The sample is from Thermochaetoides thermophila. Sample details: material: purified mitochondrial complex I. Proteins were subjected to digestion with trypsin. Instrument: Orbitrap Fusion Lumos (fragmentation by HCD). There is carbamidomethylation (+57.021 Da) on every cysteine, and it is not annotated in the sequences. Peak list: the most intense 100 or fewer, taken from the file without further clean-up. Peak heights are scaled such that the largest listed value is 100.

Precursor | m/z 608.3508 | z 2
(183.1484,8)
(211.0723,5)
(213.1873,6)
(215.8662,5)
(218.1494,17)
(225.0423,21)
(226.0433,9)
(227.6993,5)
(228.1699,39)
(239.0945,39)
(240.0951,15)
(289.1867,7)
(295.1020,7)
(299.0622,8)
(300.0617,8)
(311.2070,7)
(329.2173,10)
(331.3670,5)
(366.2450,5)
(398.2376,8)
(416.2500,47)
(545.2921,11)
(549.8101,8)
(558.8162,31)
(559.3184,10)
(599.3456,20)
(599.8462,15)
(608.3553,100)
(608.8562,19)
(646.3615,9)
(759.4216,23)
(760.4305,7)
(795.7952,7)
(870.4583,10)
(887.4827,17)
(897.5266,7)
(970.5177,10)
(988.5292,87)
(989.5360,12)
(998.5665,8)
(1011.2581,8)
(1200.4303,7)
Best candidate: VKTQTLEPTAK 0.99
Explained intensity: 55%
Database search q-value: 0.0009
Protein: ATP synthase subunit 5, mitochondrial (CTHT_0005850, G0RY90)
Location: 58-68
Protein's organism: Chaetomium thermophilum
Measured neutral mass: 1214.687 Da
Termini: one end was not made by the enzyme
Annotation: y2 218.15, b2 228.17, b3-18 311.21, b3 329.22, y4-18 398.24, y4 416.25, y5 545.29, y10-18(2+) 549.81, y10(2+) 558.82, y10(2+) isotope 559.32, precursor-18(2+) 599.35, precursor-18(2+) isotope 599.85, y7 759.42, y7 isotope 760.43, y8-17 870.46, y8 887.48, y9-18 970.52, y9 988.53, y9 isotope 989.54